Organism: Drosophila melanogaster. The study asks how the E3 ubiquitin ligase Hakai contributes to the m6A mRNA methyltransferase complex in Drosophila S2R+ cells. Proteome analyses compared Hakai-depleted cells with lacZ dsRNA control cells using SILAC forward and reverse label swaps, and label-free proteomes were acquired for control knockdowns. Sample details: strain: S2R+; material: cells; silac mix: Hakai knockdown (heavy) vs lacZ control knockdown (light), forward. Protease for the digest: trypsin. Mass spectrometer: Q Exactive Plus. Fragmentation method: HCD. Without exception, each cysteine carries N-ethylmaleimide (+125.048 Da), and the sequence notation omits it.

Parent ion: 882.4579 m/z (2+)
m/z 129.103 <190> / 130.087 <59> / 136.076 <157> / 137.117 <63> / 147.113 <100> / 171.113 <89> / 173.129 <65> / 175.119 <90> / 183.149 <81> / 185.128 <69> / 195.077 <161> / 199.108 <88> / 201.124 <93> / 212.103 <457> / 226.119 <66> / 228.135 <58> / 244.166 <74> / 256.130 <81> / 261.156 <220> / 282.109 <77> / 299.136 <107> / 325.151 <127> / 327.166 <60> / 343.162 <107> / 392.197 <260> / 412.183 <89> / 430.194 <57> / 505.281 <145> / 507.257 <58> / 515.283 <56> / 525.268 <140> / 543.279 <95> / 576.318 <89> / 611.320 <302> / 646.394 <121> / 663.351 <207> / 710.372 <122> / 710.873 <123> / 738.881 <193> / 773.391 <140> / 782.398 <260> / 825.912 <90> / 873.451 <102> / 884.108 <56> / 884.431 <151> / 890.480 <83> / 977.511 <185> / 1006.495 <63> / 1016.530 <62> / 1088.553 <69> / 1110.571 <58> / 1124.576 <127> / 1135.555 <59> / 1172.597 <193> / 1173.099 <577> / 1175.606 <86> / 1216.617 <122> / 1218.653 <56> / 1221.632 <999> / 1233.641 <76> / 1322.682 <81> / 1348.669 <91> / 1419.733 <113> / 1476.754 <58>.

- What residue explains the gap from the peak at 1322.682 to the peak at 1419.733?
  It works out to 97.051, which fits proline (P) (residue mass 97.053).

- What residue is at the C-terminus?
  K = lysine.

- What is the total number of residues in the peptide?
  Peptide length = 17 residues.

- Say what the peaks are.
  147.113 [y1]; 261.156 [y2]; 392.197 [y3]; 505.281 [y4]; 576.318 [y5]; 663.351 [y6]; 890.480 [y8]; 977.511 [y9]; 1124.576 [y10]; 1221.632 [y11]; 611.320 [y11^2+]; 1322.682 [y12]; 1419.733 [y13]; 710.372 [y13^2+]; 1476.754 [y14]; 738.881 [y14^2+]; 782.398 [y15^2+]; 825.912 [y16^2+]; 201.124 [b2]; 543.279 [b6]; 129.103 [y1-H2O]; 130.087 [y1-NH3]; 773.391 [y15-H2O^2+]; 327.166 [b4-H2O]; 525.268 [b6-H2O]; 173.129 [a2]; 515.283 [a6]; 873.451 [precursor-H2O^2+]; 171.113 [internal-PT-CO]; 185.128 [internal-AL]; 199.108 [internal-PT]; 228.135 [internal-NI]; 256.130 [internal-GPT]; 343.162 [internal-SGPT]; 710.873 [y13^2+ isotope]

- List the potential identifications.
  ISSGPTPFSNISALMNK 0.99

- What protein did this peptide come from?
  Nuclear pore complex protein Nup58 (Nup58, Q9VDV3), residues 515 to 531.

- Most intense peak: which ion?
  Ion: y11. m/z: 1221.632. Corresponds to the last 11 residues (PFSNISALMNK), charge 1+.

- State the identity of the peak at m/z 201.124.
  m/z 201.124 is b2: the first 2 residues (IS), charge 1+.

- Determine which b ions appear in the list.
  b2 and b6.